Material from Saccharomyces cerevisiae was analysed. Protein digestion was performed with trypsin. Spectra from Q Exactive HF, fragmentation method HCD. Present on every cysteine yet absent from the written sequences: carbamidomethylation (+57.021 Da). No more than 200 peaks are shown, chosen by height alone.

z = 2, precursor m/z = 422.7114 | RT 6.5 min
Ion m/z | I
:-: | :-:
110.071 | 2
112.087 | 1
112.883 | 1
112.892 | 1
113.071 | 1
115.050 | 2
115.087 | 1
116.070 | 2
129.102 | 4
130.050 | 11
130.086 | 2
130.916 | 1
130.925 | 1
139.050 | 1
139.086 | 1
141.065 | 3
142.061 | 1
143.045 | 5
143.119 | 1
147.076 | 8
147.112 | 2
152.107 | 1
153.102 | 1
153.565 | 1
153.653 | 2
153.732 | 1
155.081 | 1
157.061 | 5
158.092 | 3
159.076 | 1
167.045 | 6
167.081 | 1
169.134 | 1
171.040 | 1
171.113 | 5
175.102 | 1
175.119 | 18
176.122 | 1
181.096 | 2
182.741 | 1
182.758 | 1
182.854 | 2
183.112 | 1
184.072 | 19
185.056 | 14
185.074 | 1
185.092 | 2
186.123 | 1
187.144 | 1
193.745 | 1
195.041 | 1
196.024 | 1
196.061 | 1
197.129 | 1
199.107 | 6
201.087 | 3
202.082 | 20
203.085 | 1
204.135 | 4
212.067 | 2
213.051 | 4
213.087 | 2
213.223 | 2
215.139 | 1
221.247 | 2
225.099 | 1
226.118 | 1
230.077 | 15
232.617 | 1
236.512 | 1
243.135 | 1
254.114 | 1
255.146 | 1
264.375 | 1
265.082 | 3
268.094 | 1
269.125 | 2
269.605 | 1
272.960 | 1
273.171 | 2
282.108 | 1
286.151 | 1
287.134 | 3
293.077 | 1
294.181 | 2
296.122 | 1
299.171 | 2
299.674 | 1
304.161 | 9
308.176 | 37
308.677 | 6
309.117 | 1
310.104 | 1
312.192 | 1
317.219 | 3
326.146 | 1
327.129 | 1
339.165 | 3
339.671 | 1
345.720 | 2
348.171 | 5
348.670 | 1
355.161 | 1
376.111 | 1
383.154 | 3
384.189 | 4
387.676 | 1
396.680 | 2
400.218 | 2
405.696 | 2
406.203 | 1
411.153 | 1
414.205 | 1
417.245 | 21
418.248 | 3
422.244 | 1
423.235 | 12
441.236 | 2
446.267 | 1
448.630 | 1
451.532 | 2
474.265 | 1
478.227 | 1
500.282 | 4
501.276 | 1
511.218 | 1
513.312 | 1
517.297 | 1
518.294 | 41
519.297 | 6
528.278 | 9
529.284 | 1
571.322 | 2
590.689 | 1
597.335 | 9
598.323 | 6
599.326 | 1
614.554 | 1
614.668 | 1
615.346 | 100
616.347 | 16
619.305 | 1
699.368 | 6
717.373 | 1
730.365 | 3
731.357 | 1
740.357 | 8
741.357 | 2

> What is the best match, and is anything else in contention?
1. NDPTIER: 0.99

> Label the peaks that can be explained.
- R-NH3 immonium, 112.09
- y1-NH3, 158.09
- PT-CO internal, 171.11
- y1, 175.12
- y1 13C, 176.12
- PT-H2O internal, 181.10
- DP-CO internal, 185.09
- TI-CO internal, 187.14
- TI-H2O internal, 197.13
- PT internal, 199.11
- a2, 202.08
- a2 13C, 203.09
- b2-H2O, 212.07
- b2-NH3, 213.05
- DP internal, 213.09
- TI internal, 215.14
- b2, 230.08
- IE internal, 243.14
- y2-H2O, 286.15
- y2-NH3, 287.13
- PTI-H2O internal, 294.18
- y5-H2O²⁺, 299.17
- y5-H2O²⁺ 13C, 299.67
- y2, 304.16
- y5²⁺, 308.18
- y5²⁺ 13C, 308.68
- b3-H2O, 309.12
- b3-NH3, 310.10
- PTI internal, 312.19
- b3, 327.13
- y3-NH3, 400.22
- b4-NH3, 411.15
- y3, 417.25
- y3 13C, 418.25
- PTIE internal, 441.24
- y4-H2O, 500.28
- y4, 518.29
- y4 13C, 519.30
- y5-H2O, 597.34
- y5-NH3, 598.32
- y5-NH3 13C, 599.33
- y5, 615.35
- y5 13C, 616.35
- y6, 730.37

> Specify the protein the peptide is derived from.
V-type proton ATPase subunit B (VMA2, P16140), residues 246 to 252.

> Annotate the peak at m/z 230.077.
Identity of m/z 230.077: b2 - the first 2 residues (ND), charge 1+.

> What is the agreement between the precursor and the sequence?
Error in ppm: -0.5 (calculated m/z 422.7116).

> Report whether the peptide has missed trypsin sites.
None.